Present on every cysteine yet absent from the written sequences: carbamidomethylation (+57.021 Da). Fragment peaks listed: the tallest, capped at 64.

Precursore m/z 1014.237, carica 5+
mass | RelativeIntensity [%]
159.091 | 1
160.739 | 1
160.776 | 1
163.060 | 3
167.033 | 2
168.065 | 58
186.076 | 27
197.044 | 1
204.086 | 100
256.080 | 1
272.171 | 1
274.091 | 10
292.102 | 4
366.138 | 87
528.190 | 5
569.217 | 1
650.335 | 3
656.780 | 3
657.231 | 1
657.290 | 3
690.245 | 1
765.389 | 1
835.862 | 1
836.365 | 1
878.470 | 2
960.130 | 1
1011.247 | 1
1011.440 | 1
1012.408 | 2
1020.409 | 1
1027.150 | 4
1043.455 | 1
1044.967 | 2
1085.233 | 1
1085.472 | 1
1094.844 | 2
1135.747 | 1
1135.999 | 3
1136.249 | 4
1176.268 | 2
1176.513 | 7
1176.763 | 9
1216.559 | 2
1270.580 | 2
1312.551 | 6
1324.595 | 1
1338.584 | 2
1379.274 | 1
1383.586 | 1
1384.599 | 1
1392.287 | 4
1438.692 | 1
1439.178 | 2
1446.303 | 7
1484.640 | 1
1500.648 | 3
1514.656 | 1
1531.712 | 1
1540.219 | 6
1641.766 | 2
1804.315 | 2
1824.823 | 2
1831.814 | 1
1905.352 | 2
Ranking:
- AEIHGGSLINLTWTAPGDDYDHGTAHK, glycosylated (about 2191 Da of glycan, composition uncertain) - highly likely, 90%
What each peak is: ox HexNAc = 204.086; ox HexHexNAc = 366.138; ox HexNAc-2H2O = 168.065; ox HexNAc-H2O = 186.076; Y1++ = 1540.219; y12 = 1312.551; ox Hex2HexNAc = 528.190; Y1+++ = 1027.150; y12++ = 656.780; y6 = 650.335; Y2++ = 1641.766; Y2+++ = 1094.844; b9 = 878.470; y15++ M+1 = 836.365; y13 M+1 = 1384.599; y13 = 1383.586; b8 = 765.389; y15++ = 835.862; y9 = 1043.455; Y0++ = 1438.692; y14 = 1484.640; immonium W = 159.091

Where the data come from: Peptides were generated by digestion with trypsin. Ion dissociation was performed by HCD.